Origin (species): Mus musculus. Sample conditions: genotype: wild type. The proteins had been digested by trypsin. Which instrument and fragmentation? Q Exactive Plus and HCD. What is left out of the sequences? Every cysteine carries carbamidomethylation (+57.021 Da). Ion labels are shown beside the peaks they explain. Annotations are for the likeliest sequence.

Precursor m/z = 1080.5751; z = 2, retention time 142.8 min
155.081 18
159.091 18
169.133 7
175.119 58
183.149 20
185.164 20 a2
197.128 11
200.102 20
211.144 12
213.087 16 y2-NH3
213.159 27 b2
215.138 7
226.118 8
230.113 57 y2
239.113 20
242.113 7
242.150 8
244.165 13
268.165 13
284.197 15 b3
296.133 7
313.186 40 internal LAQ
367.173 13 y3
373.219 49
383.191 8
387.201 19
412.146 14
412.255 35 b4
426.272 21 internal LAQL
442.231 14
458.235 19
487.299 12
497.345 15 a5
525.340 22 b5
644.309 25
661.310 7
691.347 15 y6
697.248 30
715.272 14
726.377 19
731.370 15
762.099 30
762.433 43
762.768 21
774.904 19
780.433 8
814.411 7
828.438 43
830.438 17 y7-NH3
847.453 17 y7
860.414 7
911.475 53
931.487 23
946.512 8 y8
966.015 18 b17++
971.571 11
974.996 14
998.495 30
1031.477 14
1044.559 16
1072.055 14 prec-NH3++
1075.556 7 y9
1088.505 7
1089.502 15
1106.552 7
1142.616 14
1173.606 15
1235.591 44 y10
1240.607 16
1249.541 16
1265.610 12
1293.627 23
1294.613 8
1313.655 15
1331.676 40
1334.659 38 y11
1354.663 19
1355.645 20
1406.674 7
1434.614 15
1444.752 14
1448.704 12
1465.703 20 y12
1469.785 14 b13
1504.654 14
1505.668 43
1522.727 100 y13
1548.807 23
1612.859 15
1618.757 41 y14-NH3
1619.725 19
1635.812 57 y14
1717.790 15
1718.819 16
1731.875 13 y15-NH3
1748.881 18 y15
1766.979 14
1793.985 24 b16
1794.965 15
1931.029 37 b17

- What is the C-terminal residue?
  That is asparagine (N).

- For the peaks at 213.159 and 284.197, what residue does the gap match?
  The gap amounts to 71.038; the matching residue is alanine (A) at residue mass 71.037.

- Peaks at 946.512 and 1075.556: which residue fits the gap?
  Gap 129.044: glutamate (E), residue mass 129.043.

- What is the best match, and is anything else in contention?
  VLAQLLGMVCEVRPQVHPN [secure]